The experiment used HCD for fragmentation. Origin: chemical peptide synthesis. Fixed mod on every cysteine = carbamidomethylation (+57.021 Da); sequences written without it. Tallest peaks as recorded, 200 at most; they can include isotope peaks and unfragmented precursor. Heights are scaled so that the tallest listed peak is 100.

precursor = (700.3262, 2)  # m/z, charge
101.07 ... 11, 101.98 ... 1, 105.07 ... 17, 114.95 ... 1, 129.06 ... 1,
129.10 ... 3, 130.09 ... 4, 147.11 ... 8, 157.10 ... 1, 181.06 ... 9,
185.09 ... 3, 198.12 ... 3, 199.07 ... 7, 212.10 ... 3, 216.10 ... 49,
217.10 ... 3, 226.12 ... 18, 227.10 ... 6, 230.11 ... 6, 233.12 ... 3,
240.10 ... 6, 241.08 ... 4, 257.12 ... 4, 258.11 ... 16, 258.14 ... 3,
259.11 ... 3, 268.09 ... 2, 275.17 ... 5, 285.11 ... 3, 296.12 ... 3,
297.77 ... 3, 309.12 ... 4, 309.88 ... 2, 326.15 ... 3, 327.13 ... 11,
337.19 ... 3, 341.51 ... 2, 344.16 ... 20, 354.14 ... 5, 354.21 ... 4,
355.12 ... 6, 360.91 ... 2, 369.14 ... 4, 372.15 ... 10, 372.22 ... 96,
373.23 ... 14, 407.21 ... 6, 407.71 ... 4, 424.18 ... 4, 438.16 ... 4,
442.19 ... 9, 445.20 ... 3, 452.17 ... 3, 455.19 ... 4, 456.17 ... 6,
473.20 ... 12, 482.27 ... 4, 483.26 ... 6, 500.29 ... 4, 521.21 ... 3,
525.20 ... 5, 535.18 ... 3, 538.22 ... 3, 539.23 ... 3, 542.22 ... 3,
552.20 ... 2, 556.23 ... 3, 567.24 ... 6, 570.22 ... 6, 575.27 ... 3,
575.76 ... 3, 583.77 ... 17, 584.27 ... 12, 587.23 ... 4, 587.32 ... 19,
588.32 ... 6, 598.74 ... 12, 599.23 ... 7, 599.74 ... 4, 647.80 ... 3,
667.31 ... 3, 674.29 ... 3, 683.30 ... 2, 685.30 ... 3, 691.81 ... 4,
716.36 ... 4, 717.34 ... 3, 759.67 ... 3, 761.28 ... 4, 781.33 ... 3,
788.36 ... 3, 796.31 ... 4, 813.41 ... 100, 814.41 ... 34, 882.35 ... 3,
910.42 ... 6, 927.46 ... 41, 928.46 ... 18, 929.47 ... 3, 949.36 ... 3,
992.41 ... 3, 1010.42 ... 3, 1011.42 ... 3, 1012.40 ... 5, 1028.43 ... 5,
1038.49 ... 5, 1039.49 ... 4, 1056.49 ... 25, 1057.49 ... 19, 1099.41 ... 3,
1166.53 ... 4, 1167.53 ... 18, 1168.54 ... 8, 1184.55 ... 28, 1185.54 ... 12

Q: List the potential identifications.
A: SQQENPESQPQK [very high, 99%]

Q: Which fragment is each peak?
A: y7+ 813.41, y3+ 372.22, b2+ 216.10, y8+ 927.46, y7+ M+1 814.41, y10+ 1184.55, y9+ 1056.49, b3+ 344.16, y5+ 587.32, y9+ M+1 1057.49, y8+ M+1 928.46, y10-NH3+ 1167.53, int(QP) 226.12, y10-H2O++ 583.77, int(QE) 258.11, y3+ M+1 373.23, b4+ 473.20, y10-H2O++ M+1 584.27, immonium Q 101.07, b3-NH3+ 327.13, int(QEN) 372.15, int(PESQ) 442.19, y1+ 147.11, y10-NH3+ M+1 1168.54, b2-NH3+ 199.07, y8-NH3+ 910.42, int(PE) 227.10, y7++ 407.21, b4-NH3+ 456.17, int(QE-H2O) 240.10, y4-NH3+ 483.26, y5+ M+1 588.32, b5-NH3+ 570.22, int(QE-CO) 230.11, y9-H2O+ 1038.49, y2+ 275.17, int(QEN-H2O) 354.14, b9+ 1028.43, y9-H2O+ M+1 1039.49, y10-H2O+ 1166.53, y1-NH3+ 130.09, y4+ 500.29, y6+ 716.36, prec-NH3++ 691.81, y4-H2O+ 482.27, b7-NH3+ 796.31, b4-H2O+ 455.19, int(QQ) 257.12, y3-H2O+ 354.21, y2-NH3+ 258.14, int(NP) 212.10, int(QP-CO) 198.12, b9-H2O+ 1010.42, b3-H2O+ 326.15, int(QE) M+1 259.11, y11-H2O++ 647.80, b2+ M+1 217.10, b8-H2O+ 882.35, b9-H2O+ M+1 1011.42, y1-H2O+ 129.10